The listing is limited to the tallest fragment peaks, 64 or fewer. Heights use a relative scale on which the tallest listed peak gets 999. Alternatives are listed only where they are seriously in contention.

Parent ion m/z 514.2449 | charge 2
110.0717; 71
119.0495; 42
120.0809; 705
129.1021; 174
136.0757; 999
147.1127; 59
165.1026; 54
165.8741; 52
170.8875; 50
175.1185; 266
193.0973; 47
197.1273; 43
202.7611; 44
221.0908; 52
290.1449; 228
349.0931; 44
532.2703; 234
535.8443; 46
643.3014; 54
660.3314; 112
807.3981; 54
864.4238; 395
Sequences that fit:
1. YGFQLEDR (firm)
Theoretical neutral mass: 1026.4771 Da; Precursor mass error: -1.8 ppm; Explained intensity: 82%; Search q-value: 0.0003; Precursor neutral mass: 1026.475 Da; Residues whose order the peaks leave open: L5-E6
Fragment annotation:
* 175.1185 = y1
* 290.1449 = y2
* 532.2703 = y4
* 660.3314 = y5
* 807.3981 = y6
* 864.4238 = y7
* 221.0908 = b2
* 643.3014 = y5-NH3
* 193.0973 = a2
* 120.0809 = immonium F
* 136.0757 = immonium Y

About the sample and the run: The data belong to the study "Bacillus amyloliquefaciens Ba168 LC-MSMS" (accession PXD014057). The sample material stems from Bacillus amyloliquefaciens. The sample: strain: Ba168 (CGMCC 6462); material: culture supernatant proteins; medium: inorganic nitrogen medium (glucose, ammonium sulfate); time: 72 h; extract: ammonium sulfate precipitate, tryptic digest. The proteins were cleaved with trypsin. Note that the instrument was Q Exactive.